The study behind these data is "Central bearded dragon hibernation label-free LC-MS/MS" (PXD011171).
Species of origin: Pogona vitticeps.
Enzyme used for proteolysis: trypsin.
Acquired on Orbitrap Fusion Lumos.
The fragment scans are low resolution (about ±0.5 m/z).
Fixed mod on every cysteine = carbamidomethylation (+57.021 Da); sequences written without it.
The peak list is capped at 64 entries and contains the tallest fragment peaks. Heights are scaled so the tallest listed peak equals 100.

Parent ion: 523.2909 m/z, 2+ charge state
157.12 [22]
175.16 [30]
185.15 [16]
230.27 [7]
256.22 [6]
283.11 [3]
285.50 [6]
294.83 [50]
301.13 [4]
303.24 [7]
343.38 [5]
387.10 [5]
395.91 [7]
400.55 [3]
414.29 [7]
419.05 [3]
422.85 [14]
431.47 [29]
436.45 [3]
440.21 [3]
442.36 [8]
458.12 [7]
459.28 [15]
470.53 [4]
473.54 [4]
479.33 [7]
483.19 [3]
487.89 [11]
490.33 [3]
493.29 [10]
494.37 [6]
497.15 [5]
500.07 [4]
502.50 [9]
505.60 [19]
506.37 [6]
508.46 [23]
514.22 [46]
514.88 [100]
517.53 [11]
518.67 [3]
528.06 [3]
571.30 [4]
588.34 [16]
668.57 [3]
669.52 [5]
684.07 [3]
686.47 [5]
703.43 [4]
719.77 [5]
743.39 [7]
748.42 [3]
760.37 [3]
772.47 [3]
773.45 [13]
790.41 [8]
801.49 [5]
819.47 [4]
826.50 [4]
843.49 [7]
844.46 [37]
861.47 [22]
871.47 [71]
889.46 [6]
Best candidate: AIASDERKR - 99%
Monoisotopic mass: 1044.5676 Da | Explained intensity: 56% | Cleavages seen: 8 of 8 | From protein: Serine/threonine-protein phosphatase (PPP5C, A0ABM5ETK3) | Location: 163-171 | Protein's organism: Pogona vitticeps | Stretches of unproven order: none
Ion assignments: 175.16 = y1 | 303.24 = y2 | 459.28 = y3 | 588.34 = y4 | 294.83 = y4²⁺ | 703.43 = y5 | 790.41 = y6 | 861.47 = y7 | 431.47 = y7²⁺ | 487.89 = y8²⁺ | 185.15 = b2 | 256.22 = b3 | 743.39 = b7 | 871.47 = b8 | 442.36 = y3-NH3 | 571.30 = y4-NH3 | 686.47 = y5-NH3 | 772.47 = y6-H2O | 773.45 = y6-NH3 | 844.46 = y7-NH3 | 440.21 = b5-H2O | 157.12 = a2 or y1-H2O | 514.22 = precursor-H2O²⁺